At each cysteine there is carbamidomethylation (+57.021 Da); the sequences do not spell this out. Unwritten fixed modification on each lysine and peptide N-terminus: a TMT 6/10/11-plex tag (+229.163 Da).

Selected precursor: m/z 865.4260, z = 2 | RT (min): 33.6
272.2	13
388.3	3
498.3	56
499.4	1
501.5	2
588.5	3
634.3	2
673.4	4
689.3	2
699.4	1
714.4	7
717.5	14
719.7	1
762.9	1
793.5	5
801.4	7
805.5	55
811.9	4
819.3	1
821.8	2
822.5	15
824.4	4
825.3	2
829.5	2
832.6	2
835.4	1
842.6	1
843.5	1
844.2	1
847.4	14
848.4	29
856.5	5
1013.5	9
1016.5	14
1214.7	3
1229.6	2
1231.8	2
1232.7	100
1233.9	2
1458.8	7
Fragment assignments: [(272.2, "y2"), (498.3, "y4"), (714.4, "y6"), (829.5, "y7"), (1013.5, "y9"), (388.3, "b2"), (501.5, "b3"), (588.5, "b4"), (717.5, "b5"), (1016.5, "b8"), (1232.7, "b10"), (1458.8, "b12"), (1214.7, "b10-H2O"), (689.3, "a5"), (856.5, "prec-H2O(2+)"), (499.4, "y4 isotope")]
Best match: ASISEPSDTDPEPR, high
Formula: C69[13C]4H117N18[15N]O29 | Backbone bonds with an ion: 8 of 13 | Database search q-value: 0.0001 | Protein: Serine/threonine-protein kinase 11-interacting protein (STK11IP, Q8N1F8) | Protein positions: 386-399 | Species: Homo sapiens | Precursor neutral mass: 1728.837 Da | Order not shown by the fragments: A1-S2, P6-S7, T9-D10, P11-E12, P13-R14

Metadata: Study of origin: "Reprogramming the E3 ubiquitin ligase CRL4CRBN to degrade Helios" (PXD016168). Taxon: Homo sapiens. Sample details: run type: fraction series; strain: Jurkat; material: cells; health: T-cell acute lymphoblastic leukemia cell line; time: 4 hours; tmt channels: vehicle (DMSO) x3, ALV1 1 µM, ALV2 1 µM; fraction: 19. Cleavage enzyme: trypsin. For these measurements the instrument was Orbitrap Fusion Lumos and fragmentation was done by CID. Expect fragment mass errors of up to 0.5 m/z.